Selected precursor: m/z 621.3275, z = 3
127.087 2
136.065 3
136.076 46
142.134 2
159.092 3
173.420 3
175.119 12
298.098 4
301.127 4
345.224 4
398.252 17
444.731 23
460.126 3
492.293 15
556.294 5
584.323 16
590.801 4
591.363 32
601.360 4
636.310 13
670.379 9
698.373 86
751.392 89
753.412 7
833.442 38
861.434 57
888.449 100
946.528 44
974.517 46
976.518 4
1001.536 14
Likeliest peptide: (+57.02)-RAIWNYIHC(+57.02)VFGIR
Confidence: 0.65
Measured neutral mass: 1860.961 Da
Fragment matches:
127.087 2 ?
136.065 3 ?
136.076 46 immonium Y
142.134 2 ?
159.092 3 immonium W
173.420 3 ?
175.119 12 y1
298.098 4 internal HC(+57.02)
301.127 4 internal WN
345.224 4 y3
398.252 17 b3
444.731 23 y7^2
460.126 3 ?
492.293 15 y4
556.294 5 b8^2
584.323 16 b4
590.801 4 ?
591.363 32 y5
601.360 4 ?
636.310 13 b9^2
670.379 9 a5
698.373 86 b5
751.392 89 y6
753.412 7 ?
833.442 38 a6
861.434 57 b6
888.449 100 y7
946.528 44 a7
974.517 46 b7
976.518 4 ?
1001.536 14 y8

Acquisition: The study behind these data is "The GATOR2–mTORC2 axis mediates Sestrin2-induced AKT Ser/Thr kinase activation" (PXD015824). Source organism: Homo sapiens. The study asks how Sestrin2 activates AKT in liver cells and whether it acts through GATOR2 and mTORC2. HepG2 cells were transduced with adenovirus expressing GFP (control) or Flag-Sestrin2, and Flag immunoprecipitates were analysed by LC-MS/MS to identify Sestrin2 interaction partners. Sample conditions: strain: HepG2; material: cell lysate; extract: anti-Flag pull-down; time: 24 h after adenovirus. Protease for the digest: trypsin. Mass spectrometer: Orbitrap Fusion. Fragmentation method: HCD.